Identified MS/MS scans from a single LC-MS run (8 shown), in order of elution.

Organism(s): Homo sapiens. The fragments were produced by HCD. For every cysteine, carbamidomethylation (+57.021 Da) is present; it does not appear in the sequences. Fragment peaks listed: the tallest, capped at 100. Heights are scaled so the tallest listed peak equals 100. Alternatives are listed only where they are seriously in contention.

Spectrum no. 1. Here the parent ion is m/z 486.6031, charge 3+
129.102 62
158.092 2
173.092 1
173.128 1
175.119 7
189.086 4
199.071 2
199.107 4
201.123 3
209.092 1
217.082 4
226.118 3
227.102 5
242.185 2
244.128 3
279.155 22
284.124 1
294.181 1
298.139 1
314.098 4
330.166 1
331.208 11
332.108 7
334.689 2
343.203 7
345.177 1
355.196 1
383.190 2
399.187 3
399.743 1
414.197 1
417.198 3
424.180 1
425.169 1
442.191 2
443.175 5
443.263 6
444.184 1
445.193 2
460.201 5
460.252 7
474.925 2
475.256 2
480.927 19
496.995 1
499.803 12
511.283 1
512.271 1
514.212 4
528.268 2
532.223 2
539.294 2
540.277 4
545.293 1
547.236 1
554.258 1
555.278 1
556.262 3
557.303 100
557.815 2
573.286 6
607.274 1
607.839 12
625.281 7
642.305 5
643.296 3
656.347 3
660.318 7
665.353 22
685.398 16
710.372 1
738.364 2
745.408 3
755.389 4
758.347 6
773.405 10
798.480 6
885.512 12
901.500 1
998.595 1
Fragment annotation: 175.12 -> y1 +R | 331.21 -> y3 +GV | 460.25 -> y4 +E | 557.30 -> y5 +P | 279.16 -> y5^2 | 685.40 -> y6 +K | 343.20 -> y6^2 | 798.48 -> y7 +I | 399.74 -> y7^2 | 885.51 -> y8 +S | 443.26 -> y8^2 | 998.60 -> y9 +I | 499.80 -> y9^2 | 607.84 -> y11^2 +TD | 665.35 -> y12^2 +D | 244.13 -> b2 +KD | 345.18 -> b3 +T | 173.09 -> b3^2 | 460.20 -> b4 +D | 573.29 -> b5 +I | 660.32 -> b6 +S | 773.41 -> b7 +I | 901.50 -> b8 +K | 158.09 -> y1-NH3 | 539.29 -> y5-H2O | 540.28 -> y5-NH3 | 334.69 -> y6-NH3^2 | 656.35 -> y12-H2O^2 | 226.12 -> b2-H2O | 227.10 -> b2-NH3 | 442.19 -> b4-H2O | 443.18 -> b4-NH3 | 555.28 -> b5-H2O | 556.26 -> b5-NH3 | 642.31 -> b6-H2O | 643.30 -> b6-NH3 | 755.39 -> b7-H2O | 545.29 -> a5 | 745.41 -> a7 | 480.93 -> p-NH3^3 | 173.13 -> int. IS-CO | 189.09 -> int. DT-CO | 199.07 -> int. DT-H2O | 201.12 -> int. IS | 217.08 -> int. DT | 242.19 -> int. IK | 284.12 -> int. PEG | 314.10 -> int. DTD-H2O | 330.17 -> int. TDI | 332.11 -> int. DTD | 355.20 -> int. KPE | 383.19 -> int. PEGV | 417.20 -> int. TDIS | 445.19 -> int. DTDI
Matches:
  KDTDISIKPEGVR [confident]
Calculated monoisotopic mass: 1456.7886 Da
Share of listed intensity explained: 77%
Bond coverage: 11 of 12
Taxon: Homo sapiens
Residues the ladder does not order: G11-V12

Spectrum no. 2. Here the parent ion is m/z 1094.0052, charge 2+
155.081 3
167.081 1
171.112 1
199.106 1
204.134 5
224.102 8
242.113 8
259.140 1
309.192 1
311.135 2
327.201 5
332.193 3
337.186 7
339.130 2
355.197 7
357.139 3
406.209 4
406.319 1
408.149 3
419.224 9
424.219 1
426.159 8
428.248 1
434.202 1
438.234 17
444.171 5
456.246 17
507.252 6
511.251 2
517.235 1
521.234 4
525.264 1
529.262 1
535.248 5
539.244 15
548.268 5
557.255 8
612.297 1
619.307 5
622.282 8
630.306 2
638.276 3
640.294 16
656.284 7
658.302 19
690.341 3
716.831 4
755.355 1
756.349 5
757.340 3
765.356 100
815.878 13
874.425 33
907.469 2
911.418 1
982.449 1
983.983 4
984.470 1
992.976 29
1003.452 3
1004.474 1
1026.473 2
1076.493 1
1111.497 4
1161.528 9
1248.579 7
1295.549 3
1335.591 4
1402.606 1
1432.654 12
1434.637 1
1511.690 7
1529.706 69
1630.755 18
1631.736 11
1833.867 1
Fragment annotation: 204.13 -> y2 +GK | 332.19 -> y3 +Q | 419.22 -> y4 +S | 548.27 -> y5 +E | 619.31 -> y6 +A | 690.34 -> y7 +A | 874.43 -> y9 +PS | 1161.53 -> y12 +GTE | 1248.58 -> y13 +S | 1335.59 -> y14 +S | 1432.65 -> y15 +P | 716.83 -> y15^2 | 1529.71 -> y16 +P | 765.36 -> y16^2 | 1630.76 -> y17 +T | 815.88 -> y17^2 | 992.98 -> y21^2 | 357.14 -> b4 | 444.17 -> b5 +S | 557.26 -> b6 +I | 658.30 -> b7 +T | 755.36 -> b8 +P | 1026.47 -> b11 +PSS | 1511.69 -> y16-H2O | 756.35 -> y16-H2O^2 | 984.47 -> y21-NH3^2 | 339.13 -> b4-H2O | 426.16 -> b5-H2O | 539.24 -> b6-H2O | 640.29 -> b7-H2O | 529.26 -> a6 | 630.31 -> a7 | 155.08 -> int. PG | 171.11 -> int. TP-CO | 199.11 -> int. TP | 224.10 -> int. SPG-H2O | 242.11 -> int. SPG | 355.20 -> int. PGSI | 456.25 -> int. PGSIT
Matches:
  DSPGSITPPSSGTEPSAAESQGK [confident]
Calculated monoisotopic mass: 2185.9975 Da
Share of listed intensity explained: 79%
Bond coverage: 16 of 22
Taxon: Homo sapiens
Residues the ladder does not order: D1-S2, P3-G4, G12-E14, P15-S16, G22-K23

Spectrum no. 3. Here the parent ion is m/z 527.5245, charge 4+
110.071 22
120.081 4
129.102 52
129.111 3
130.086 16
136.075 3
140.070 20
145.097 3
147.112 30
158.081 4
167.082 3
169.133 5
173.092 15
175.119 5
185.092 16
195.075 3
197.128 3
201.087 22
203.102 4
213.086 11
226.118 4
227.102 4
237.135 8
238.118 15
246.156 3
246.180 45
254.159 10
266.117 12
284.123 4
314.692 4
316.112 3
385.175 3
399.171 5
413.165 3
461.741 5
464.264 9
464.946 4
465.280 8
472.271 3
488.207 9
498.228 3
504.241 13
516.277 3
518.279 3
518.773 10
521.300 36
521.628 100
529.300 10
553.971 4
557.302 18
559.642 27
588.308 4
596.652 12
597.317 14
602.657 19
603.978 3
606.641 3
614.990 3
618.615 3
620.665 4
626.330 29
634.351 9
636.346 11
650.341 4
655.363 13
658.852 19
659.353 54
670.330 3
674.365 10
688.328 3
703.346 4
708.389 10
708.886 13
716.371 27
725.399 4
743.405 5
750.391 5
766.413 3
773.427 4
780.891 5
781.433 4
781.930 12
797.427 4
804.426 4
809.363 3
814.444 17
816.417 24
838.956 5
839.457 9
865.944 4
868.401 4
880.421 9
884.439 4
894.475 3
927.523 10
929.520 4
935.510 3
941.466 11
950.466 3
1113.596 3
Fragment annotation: 147.11 -> y1 +K | 246.18 -> y2 +V | 472.27 -> y4 +PE | 314.69 -> y5^2 +R | 743.41 -> y6 +D | 814.44 -> y7 +A | 927.52 -> y8 +L | 464.26 -> y8^2 | 1113.60 -> y10 +GQ[+0.9840] | 557.30 -> y10^2 | 655.36 -> y12^2 +PV | 781.93 -> y14^2 +PR | 521.63 -> y14^3 | 838.96 -> y15^2 +N | 559.64 -> y15^3 | 602.66 -> y16^3 +E | 626.33 -> y17^3 +A | 129.10 -> y1-H2O | 130.09 -> y1-NH3 | 725.40 -> y6-H2O | 797.43 -> y7-NH3 | 773.43 -> y14-NH3^2 | 894.48 -> y16-H2O^2 | 213.09 -> b2-H2O | 284.12 -> b3-H2O | 413.17 -> b4-H2O | 203.10 -> a2 | 498.23 -> int. DRPE | 636.35 -> int. PRPVGQ[+0.9840] | 839.46 -> y15^2 13C
Matches:
  ETAENPRPVGQ[+0.9840]LADRPEVK [confident]
Calculated monoisotopic mass: 2106.0705 Da
Share of listed intensity explained: 44%
Bond coverage: 13 of 18
Taxon: Homo sapiens
Residues the ladder does not order: E1-T2, P6-R7, P8-V9, G10-Q11, P16-E17

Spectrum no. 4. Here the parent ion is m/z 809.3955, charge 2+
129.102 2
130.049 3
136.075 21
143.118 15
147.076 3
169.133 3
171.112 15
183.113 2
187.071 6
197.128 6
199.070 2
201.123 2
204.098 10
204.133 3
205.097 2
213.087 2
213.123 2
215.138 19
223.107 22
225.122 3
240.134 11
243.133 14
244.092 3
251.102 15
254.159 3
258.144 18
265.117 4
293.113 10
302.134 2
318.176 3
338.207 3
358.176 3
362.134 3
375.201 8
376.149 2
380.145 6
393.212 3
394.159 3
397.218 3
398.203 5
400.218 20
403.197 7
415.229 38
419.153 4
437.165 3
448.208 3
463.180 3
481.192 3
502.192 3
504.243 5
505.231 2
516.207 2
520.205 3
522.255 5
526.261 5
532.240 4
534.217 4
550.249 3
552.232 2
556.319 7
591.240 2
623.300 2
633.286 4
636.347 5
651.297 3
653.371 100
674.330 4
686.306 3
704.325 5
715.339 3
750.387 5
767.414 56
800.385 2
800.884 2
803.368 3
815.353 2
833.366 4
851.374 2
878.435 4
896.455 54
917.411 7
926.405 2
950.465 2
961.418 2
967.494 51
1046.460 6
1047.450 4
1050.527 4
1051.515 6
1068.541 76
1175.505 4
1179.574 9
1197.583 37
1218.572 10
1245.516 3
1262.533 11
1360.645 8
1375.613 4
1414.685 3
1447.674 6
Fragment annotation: 147.08 -> y1 +Q | 204.10 -> y2 +G | 400.22 -> y4 +PV | 556.32 -> y5 +R | 653.37 -> y6 +P | 767.41 -> y7 +N | 896.46 -> y8 +E | 967.49 -> y9 +A | 1068.54 -> y10 +T | 1197.58 -> y11 +E | 1360.65 -> y12 +Y | 1447.67 -> y13 +S | 171.11 -> b2 +GL | 258.14 -> b3 +S | 550.25 -> b5 +YE | 651.30 -> b6 +T | 851.37 -> b8 +AE | 1218.57 -> b11 +NPR | 1414.69 -> b13 +PV | 130.05 -> y1-NH3 | 187.07 -> y2-NH3 | 636.35 -> y6-NH3 | 750.39 -> y7-NH3 | 950.47 -> y9-NH3 | 1050.53 -> y10-H2O | 1051.52 -> y10-NH3 | 526.26 -> y10-NH3^2 | 1179.57 -> y11-H2O | 715.34 -> y13-H2O^2 | 240.13 -> b3-H2O | 403.20 -> b4-H2O | 532.24 -> b5-H2O | 633.29 -> b6-H2O | 704.33 -> b7-H2O | 833.37 -> b8-H2O | 143.12 -> a2 | 522.26 -> a5 | 623.30 -> a6 | 800.39 -> p-H2O^2 | 800.88 -> p-NH3^2 | 169.13 -> int. PV-CO | 183.11 -> int. LS-H2O | 197.13 -> int. PV | 201.12 -> int. LS | 223.11 -> int. SY-CO | 244.09 -> int. EN | 251.10 -> int. SY | 254.16 -> int. PR | 265.12 -> int. YE-CO | 293.11 -> int. YE | 302.13 -> int. ETA | 362.13 -> int. SYE-H2O | 376.15 -> int. YET-H2O | 380.15 -> int. SYE | 394.16 -> int. YET | 481.19 -> int. SYET | 136.08 -> imm Y
Matches:
  GLSYETAENPRPVGQ [confident]
Calculated monoisotopic mass: 1616.7794 Da
Share of listed intensity explained: 77%
Bond coverage: 12 of 14
Taxon: Homo sapiens
Residues the ladder does not order: G1-L2, P12-V13

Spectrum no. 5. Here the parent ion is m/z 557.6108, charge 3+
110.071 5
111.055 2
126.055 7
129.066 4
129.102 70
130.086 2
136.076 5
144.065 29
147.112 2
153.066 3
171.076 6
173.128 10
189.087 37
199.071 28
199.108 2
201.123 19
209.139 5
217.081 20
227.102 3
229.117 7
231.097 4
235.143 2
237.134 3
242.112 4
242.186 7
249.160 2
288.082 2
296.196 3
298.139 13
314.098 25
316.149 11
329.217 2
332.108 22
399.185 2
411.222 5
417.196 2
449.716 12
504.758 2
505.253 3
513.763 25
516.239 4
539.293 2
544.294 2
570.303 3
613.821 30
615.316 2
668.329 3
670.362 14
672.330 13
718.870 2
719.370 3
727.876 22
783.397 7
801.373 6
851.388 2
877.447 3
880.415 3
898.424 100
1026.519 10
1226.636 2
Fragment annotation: 231.10 -> y2 +PD | 516.24 -> y4 +RE | 672.33 -> y6 +GV | 801.37 -> y7 +E | 898.42 -> y8 +P | 449.72 -> y8^2 | 1026.52 -> y9 +K | 513.76 -> y9^2 | 570.30 -> y10^2 +I | 1226.64 -> y11 +S | 613.82 -> y11^2 | 670.36 -> y12^2 +I | 727.88 -> y13^2 +D | 217.08 -> b2 +DT | 332.11 -> b3 +D | 880.42 -> y8-H2O | 504.76 -> y9-H2O^2 | 505.25 -> y9-NH3^2 | 718.87 -> y13-H2O^2 | 199.07 -> b2-H2O | 314.10 -> b3-H2O | 189.09 -> a2 | 173.13 -> int. IS-CO | 199.11 -> int. PE-CO | 201.12 -> int. IS | 227.10 -> int. PE | 229.12 -> int. DI | 242.19 -> int. IK | 298.14 -> int. DIS-H2O | 316.15 -> int. DIS | 329.22 -> int. SIK | 417.20 -> int. TDIS | 539.29 -> int. PEGVR | 719.37 -> y13-H2O^2 13C
Matches:
  DTDISIKPEGVREPD [confident]
Calculated monoisotopic mass: 1669.8159 Da
Share of listed intensity explained: 72%
Bond coverage: 10 of 14
Taxon: Homo sapiens
Residues the ladder does not order: D1-T2, G10-V11, R12-E13, P14-D15

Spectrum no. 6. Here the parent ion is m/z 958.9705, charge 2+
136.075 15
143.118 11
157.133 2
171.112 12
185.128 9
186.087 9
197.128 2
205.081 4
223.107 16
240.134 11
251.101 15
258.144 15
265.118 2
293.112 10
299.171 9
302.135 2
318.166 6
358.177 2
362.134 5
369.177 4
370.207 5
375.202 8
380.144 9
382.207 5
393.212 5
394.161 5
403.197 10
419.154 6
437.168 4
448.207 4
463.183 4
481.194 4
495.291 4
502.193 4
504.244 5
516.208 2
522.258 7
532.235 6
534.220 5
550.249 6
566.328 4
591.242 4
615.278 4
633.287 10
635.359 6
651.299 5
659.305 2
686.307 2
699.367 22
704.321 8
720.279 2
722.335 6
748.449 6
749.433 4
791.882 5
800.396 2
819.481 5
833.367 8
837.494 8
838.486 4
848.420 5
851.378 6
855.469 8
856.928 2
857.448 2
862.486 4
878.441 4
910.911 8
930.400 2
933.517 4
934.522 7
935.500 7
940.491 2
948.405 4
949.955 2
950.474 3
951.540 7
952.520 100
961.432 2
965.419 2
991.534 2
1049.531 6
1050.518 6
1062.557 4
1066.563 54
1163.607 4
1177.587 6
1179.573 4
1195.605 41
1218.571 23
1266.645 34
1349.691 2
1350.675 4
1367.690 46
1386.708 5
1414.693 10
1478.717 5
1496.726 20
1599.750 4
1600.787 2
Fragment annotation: 205.08 -> y2 +AD | 318.17 -> y3 +L | 699.37 -> y7 | 855.47 -> y8 +R | 952.52 -> y9 +P | 1066.56 -> y10 +N | 1195.61 -> y11 +E | 1266.65 -> y12 +A | 1367.69 -> y13 +T | 1496.73 -> y14 +E | 171.11 -> b2 +GL | 258.14 -> b3 +S | 550.25 -> b5 +YE | 651.30 -> b6 +T | 722.34 -> b7 +A | 851.38 -> b8 +E | 965.42 -> b9 +N | 1218.57 -> b11 +PR | 1414.69 -> b13 +PV | 800.40 -> b15^2 +GQ | 856.93 -> b16^2 +L | 935.50 -> y9-NH3 | 1049.53 -> y10-NH3 | 1177.59 -> y11-H2O | 1349.69 -> y13-H2O | 1350.68 -> y13-NH3 | 1478.72 -> y14-H2O | 240.13 -> b3-H2O | 403.20 -> b4-H2O | 532.24 -> b5-H2O | 633.29 -> b6-H2O | 704.32 -> b7-H2O | 833.37 -> b8-H2O | 791.88 -> b15-NH3^2 | 848.42 -> b16-NH3^2 | 143.12 -> a2 | 522.26 -> a5 | 949.96 -> p-H2O^2 | 157.13 -> int. LA-CO | 185.13 -> int. LA | 186.09 -> int. GQ | 197.13 -> int. PV | 223.11 -> int. SY-CO | 251.10 -> int. SY | 265.12 -> int. YE-CO | 293.11 -> int. YE | 299.17 -> int. GQL | 302.14 -> int. ETA | 362.13 -> int. SYE-H2O | 370.21 -> int. GQLA | 380.14 -> int. SYE | 382.21 -> int. PVGQ | 394.16 -> int. YET | 481.19 -> int. SYET | 495.29 -> int. PVGQL | 566.33 -> int. PVGQLA | 635.36 -> int. PRPVGQ | 136.08 -> imm Y
Matches:
  GLSYETAENPRPVGQLAD [confident]
Calculated monoisotopic mass: 1915.9276 Da
Share of listed intensity explained: 80%
Bond coverage: 13 of 17
Taxon: Homo sapiens
Residues the ladder does not order: G1-L2, P12-V13, G14-Q15, A17-D18

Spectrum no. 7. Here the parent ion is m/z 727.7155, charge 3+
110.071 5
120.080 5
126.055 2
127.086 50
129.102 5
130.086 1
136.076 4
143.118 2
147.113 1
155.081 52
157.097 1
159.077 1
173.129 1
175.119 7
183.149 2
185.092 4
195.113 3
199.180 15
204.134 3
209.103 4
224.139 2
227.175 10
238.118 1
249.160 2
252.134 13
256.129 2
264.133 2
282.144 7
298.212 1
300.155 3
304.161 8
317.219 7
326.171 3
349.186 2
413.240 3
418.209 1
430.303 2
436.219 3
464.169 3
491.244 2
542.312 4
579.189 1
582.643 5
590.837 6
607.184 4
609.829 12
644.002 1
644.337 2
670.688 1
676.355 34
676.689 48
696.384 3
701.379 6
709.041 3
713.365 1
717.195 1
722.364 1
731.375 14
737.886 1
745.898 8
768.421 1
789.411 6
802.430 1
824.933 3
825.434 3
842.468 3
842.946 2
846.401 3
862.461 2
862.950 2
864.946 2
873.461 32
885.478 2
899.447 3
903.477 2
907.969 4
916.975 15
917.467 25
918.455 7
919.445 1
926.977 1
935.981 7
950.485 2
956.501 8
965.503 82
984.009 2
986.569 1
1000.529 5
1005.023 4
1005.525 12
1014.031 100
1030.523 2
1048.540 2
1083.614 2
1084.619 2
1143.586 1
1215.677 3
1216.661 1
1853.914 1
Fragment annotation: 175.12 -> y1 +R | 304.16 -> y2 +E | 745.90 -> y12^2 | 789.41 -> y13^2 +S | 824.93 -> y14^2 +A | 873.46 -> y15^2 +P | 916.98 -> y16^2 +S | 965.50 -> y17^2 +P | 644.00 -> y17^3 | 1014.03 -> y18^2 +P | 676.36 -> y18^3 | 155.08 -> b2 +GP | 252.13 -> b3 +P | 349.19 -> b4 +P | 436.22 -> b5 +S | 885.48 -> y7-NH3 | 1048.54 -> y8-NH3 | 864.95 -> y15-NH3^2 | 907.97 -> y16-H2O^2 | 956.50 -> y17-H2O^2 | 1005.02 -> y18-H2O^2 | 1005.53 -> y18-NH3^2 | 418.21 -> b5-H2O | 127.09 -> a2 | 224.14 -> a3 | 157.10 -> int. PS-CO | 159.08 -> int. AS | 185.09 -> int. PS | 195.11 -> int. PP | 199.18 -> int. IL-CO | 227.18 -> int. IL | 238.12 -> int. SPA-H2O | 256.13 -> int. SPA | 264.13 -> int. PPS-H2O | 282.14 -> int. PPS | 136.08 -> imm Y | 644.34 -> y17^3 13C | 676.69 -> y18^3 13C | 825.43 -> y14^2 13C
Matches:
  GPPPSPASPSIQYSILREER [probable]
Calculated monoisotopic mass: 2180.1226 Da
Share of listed intensity explained: 73%
Bond coverage: 9 of 19
Taxon: Homo sapiens
Residues the ladder does not order: G1-P2, P9-E18

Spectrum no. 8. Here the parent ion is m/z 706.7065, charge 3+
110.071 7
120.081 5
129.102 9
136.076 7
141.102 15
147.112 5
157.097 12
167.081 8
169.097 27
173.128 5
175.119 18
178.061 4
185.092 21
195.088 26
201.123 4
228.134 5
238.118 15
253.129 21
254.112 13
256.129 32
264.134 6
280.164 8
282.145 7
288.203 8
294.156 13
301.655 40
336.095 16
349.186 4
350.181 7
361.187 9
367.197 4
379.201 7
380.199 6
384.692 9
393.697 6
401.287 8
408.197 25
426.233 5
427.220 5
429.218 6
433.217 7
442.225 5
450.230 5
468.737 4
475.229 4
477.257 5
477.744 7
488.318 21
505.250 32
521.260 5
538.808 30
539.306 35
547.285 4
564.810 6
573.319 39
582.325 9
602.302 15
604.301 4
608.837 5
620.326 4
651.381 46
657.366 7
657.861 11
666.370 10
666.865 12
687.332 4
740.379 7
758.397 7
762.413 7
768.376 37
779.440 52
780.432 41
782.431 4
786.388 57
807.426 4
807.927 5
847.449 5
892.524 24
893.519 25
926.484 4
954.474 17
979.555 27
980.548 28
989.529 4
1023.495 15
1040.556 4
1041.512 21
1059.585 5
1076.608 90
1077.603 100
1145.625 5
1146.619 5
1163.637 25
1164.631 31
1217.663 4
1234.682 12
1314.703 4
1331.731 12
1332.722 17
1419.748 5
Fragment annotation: 175.12 -> y1 +R | 288.20 -> y2 +L | 401.29 -> y3 +I | 488.32 -> y4 +S | 651.38 -> y5 +Y | 779.44 -> y6 +Q | 892.52 -> y7 +I | 979.56 -> y8 +S | 1076.61 -> y9 +P | 538.81 -> y9^2 | 1163.64 -> y10 +S | 582.33 -> y10^2 | 1234.68 -> y11 +A | 1331.73 -> y12 +P | 666.37 -> y12^2 | 195.09 -> b2 +GH | 294.16 -> b3 +V | 408.20 -> b5 +GG | 505.25 -> b6 +P | 253.13 -> b6^2 | 602.30 -> b7 +P | 301.66 -> b7^2 | 350.18 -> b8^2 +P | 786.39 -> b9 +S | 393.70 -> b9^2 | 442.23 -> b10^2 +P | 954.47 -> b11 +A | 477.74 -> b11^2 | 1041.51 -> b12 +S | 521.26 -> b12^2 | 762.41 -> y6-NH3 | 1059.59 -> y9-NH3 | 1145.63 -> y10-H2O | 1146.62 -> y10-NH3 | 573.32 -> y10-H2O^2 | 608.84 -> y11-H2O^2 | 1314.70 -> y12-NH3 | 657.37 -> y12-H2O^2 | 657.86 -> y12-NH3^2 | 768.38 -> b9-H2O | 384.69 -> b9-H2O^2 | 433.22 -> b10-H2O^2 | 468.74 -> b11-H2O^2 | 1023.50 -> b12-H2O | 604.30 -> b14-H2O^2 | 477.26 -> a6 | 758.40 -> a9 | 926.48 -> a11 | 129.10 -> int. VG-CO | 141.10 -> int. PA-CO | 157.10 -> int. VG | 167.08 -> int. PS-H2O | 169.10 -> int. PA | 173.13 -> int. SI-CO | 185.09 -> int. PS | 201.12 -> int. SI | 238.12 -> int. SPA-H2O | 256.13 -> int. SPA | 264.13 -> int. PPS-H2O | 282.15 -> int. PPS | 349.19 -> int. GPPP | 426.23 -> int. PSIQ | 547.29 -> int. PPPSPA | 110.07 -> imm H | 136.08 -> imm Y | 539.31 -> y9^2 13C | 666.87 -> y12^2 13C | 893.52 -> y7 13C | 1077.60 -> y9 13C | 1164.63 -> y10 13C
Matches:
  GHVGGPPPSPASPSIQYSILR via the M+1 peak [probable]
Calculated monoisotopic mass: 2116.1065 Da
Share of listed intensity explained: 84%
Bond coverage: 18 of 20
Taxon: Homo sapiens
Residues the ladder does not order: G1-H2